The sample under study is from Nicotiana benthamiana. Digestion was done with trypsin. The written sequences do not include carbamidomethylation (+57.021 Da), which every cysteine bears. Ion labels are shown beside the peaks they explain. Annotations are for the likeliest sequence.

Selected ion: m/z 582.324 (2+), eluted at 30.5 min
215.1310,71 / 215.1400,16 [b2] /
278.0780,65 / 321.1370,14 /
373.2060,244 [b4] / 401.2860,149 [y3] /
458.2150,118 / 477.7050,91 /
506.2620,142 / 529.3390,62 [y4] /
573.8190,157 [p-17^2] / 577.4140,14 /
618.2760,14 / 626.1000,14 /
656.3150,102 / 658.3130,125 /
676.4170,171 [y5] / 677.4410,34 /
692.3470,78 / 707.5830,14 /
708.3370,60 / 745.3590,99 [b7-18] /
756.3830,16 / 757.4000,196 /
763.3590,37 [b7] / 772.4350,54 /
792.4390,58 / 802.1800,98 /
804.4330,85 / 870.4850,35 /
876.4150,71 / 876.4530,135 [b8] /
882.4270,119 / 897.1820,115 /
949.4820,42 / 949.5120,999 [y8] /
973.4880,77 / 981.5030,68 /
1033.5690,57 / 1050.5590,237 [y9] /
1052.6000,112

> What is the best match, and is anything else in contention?
ITGTDFQLLR [0.99]

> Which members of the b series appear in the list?
b2, b4, b7 and b8.

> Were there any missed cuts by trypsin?
No, none.